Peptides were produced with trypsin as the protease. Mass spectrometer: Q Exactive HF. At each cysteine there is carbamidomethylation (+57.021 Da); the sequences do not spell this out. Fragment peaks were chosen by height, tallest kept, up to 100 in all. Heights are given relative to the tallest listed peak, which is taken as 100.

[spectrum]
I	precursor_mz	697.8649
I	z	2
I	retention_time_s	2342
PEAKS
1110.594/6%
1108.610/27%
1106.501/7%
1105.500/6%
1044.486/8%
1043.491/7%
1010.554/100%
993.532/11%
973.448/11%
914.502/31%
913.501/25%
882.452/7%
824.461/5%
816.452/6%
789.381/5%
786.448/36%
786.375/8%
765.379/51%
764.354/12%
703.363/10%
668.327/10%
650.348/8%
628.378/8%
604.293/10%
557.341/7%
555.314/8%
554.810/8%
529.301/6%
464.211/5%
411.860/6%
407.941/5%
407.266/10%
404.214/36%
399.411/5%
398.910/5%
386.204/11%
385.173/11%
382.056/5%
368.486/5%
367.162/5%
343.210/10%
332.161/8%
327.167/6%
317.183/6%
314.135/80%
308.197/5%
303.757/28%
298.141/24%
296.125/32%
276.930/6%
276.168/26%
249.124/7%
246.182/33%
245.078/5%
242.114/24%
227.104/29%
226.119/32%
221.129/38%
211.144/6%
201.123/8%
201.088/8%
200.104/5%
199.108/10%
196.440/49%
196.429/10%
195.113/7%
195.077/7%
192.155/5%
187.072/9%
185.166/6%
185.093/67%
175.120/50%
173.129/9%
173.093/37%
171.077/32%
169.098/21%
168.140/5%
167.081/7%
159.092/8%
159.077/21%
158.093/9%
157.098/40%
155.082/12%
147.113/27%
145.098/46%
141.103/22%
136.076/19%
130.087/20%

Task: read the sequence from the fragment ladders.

Precursor neutral mass is 1393.715 Da (m/z 697.8649, charge state 2+).

y ladder as read from the C-terminus, with water plus a proton (19.018) as the base:
y1 147.113: +128.095 = K
y2 246.182: +99.069 = V
y? 604.293: +358.111 = an unassigned stretch
y? 703.363: +99.070 = V
y? 816.452: +113.089 = L/I
y? 913.501: +97.049 = P
y? 1010.554: +97.053 = P
Interval from the last y ion to the full peptide (MH+): 384.17 = an unassigned stretch

b series, read from the N-terminus, beginning at a proton (1.007):
b2 185.093: +184.086 = possibly P + S
b3 314.135: +129.042 = E
b4 385.173: +71.038 = A

From these steps alone: [gap 184.086]EAPPLV[gap 358.111]VK. I and L are not distinguished.

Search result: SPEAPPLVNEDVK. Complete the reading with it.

SP accounts for the 184.086 gap (calc. 184.085).
NED accounts for the 358.111 gap (calc. 358.112).
Whole peptide: calculated 1393.709 Da, measured 1393.715.

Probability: 99%
Marked peaks:
y1: 147.11
y2: 246.18
y5: 604.29
y6: 703.36
y7: 816.45
y8: 913.50
y9: 1010.55
b2: 185.09
b3: 314.14
b4: 385.17
y1-NH3: 130.09
y9-NH3: 993.53
b2-H2O: 167.08
b3-H2O: 296.13
b4-H2O: 367.16
b5-H2O: 464.21
a2: 157.10
int(PEA): 298.14
int(PPL): 308.20
int(PPLV): 407.27
int(PPLVNE): 650.35
int(PLVNED): 668.33